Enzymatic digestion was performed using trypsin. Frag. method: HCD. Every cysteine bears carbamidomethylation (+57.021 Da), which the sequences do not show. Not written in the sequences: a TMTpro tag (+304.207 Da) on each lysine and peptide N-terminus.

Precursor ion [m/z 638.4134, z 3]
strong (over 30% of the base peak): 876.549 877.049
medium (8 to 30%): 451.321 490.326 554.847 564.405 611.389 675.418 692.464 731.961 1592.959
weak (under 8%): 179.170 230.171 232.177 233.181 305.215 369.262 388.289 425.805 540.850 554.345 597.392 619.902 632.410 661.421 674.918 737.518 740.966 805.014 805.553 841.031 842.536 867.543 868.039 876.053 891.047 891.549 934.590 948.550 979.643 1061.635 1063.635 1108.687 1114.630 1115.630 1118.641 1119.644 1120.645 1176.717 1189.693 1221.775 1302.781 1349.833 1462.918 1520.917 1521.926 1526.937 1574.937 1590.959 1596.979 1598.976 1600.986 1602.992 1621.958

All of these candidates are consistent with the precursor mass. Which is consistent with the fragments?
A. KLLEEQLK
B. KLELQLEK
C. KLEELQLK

KLEELQLK, choice C.

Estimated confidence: very strong, 99%
What each peak is:
| m/z | ion |
|---|---|
| 451.321 | y1 |
| 564.405 | y2 |
| 692.464 | y3 |
| 805.553 | y4 |
| 934.590 | y5 |
| 1063.635 | y6 |
| 1176.717 | y7 |
| 737.518 | b1 |
| 369.262 | b1 2+ |
| 425.805 | b2 2+ |
| 979.643 | b3 |
| 490.326 | b3 2+ |
| 1108.687 | b4 |
| 554.847 | b4 2+ |
| 1221.775 | b5 |
| 611.389 | b5 2+ |
| 1349.833 | b6 |
| 675.418 | b6 2+ |
| 1462.918 | b7 |
| 731.961 | b7 2+ |
| 632.410 | precursor-H2O 3+ |
| 305.215 | cleaved tag |